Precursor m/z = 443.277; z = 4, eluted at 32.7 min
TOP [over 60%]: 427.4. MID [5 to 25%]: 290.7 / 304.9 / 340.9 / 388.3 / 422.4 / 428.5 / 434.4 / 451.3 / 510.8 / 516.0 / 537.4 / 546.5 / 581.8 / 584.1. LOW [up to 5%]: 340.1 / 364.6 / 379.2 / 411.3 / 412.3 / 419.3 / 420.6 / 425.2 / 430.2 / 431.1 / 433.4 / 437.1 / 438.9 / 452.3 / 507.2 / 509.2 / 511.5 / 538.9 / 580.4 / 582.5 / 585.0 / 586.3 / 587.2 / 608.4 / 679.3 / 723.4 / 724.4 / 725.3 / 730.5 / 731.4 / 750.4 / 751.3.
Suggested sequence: (tmtpro)-M(ox)GVAAHK(tmtpro)K(tmtpro)
Estimated probability: 99%
Chemical formula: C60[13C]21H139N15[15N]6O19S
Explained intensity: 26%
Backbone bonds with an ion: 5 of 7
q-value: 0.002
Protein: Protein S100-A8 (S100A8, P05109)
Position in protein: 78-85
Order taken from the database: M1-G2, H6-K7
Fragment matches:
537.4	y4-H2O(2+)
510.8	y3(2+)
546.5	y4(2+)
388.3	y5(3+)
451.3	y1
581.8	y5(2+)
750.4	b5
679.3	b4
608.4	b3
509.2	b2
751.3	b5 13C

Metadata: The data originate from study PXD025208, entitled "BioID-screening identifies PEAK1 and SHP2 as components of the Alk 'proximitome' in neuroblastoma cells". Taxonomy: Homo sapiens. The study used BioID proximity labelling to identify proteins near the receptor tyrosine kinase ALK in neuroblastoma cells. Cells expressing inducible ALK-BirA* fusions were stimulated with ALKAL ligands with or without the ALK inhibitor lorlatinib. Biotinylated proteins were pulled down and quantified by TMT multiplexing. Experimental condition: strain: neuroblastoma cell line expressing inducible ALK-BirA*; material: cells; extract: streptavidin pull-down of biotinylated proteins. Proteolytic enzyme: trypsin. The instrument in this experiment was Orbitrap Fusion Lumos; ions were fragmented by CID. Fragment masses are of low resolution, good to about 0.5 m/z.